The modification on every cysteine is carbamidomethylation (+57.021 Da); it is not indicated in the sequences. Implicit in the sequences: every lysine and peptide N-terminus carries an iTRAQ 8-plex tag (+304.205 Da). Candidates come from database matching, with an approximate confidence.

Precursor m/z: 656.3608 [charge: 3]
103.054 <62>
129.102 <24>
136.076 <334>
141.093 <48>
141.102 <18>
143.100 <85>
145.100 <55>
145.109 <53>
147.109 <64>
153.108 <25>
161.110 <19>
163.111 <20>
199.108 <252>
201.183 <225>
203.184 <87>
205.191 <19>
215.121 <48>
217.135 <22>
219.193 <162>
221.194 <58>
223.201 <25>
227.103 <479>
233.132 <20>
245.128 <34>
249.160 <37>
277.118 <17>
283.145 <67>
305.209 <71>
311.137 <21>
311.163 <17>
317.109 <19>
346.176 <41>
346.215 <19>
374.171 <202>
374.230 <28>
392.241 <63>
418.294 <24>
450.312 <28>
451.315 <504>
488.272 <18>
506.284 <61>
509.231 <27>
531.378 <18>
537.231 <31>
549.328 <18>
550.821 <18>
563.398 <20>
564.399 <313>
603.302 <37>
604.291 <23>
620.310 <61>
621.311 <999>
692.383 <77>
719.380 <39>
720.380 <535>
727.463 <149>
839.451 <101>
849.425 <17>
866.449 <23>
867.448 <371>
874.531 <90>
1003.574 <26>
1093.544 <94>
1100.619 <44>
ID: SNDVFPEFYLK
Probability: 99%
Chemical formula: C79[13C]14H139N19[15N]2O25; Matched intensity: 76%; Bonds covered: 10 of 10; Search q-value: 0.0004; Source protein: Collagen alpha-3(VI) chain (COL6A3, P12111); Protein positions: 1481-1491; Observed mass: 1966.061 Da; Cleavage: one end was not made by the enzyme; Order not fixed by the main ion series: none
Explained peaks:
  621.311 b3
  720.380 b4
  451.315 y1
  227.103 internal PE
  867.448 b5
  136.076 immonium Y
  564.399 y2
  199.108 internal PE-CO
  374.171 internal FPE
  727.463 y3
  839.451 a5
  1093.544 b7
  874.531 y4
  692.383 a4
  305.209 whole tag
  283.145 internal FY-CO
  392.241 b1
  506.284 b2
  1100.619 y6
  603.302 b3-H2O
  245.128 internal FP
  537.231 internal PEFY
  1003.574 y5
  604.291 b3-NH3
  217.135 internal FP-CO
  311.137 internal FY
  550.821 y6++
  488.272 b2-H2O
  277.118 internal EF

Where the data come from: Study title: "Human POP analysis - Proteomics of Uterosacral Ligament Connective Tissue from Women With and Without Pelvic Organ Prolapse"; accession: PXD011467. Organism: Homo sapiens. Sample conditions: material: uterosacral ligament connective tissue. Digested with trypsin. What were the spectra measured on? Q Exactive.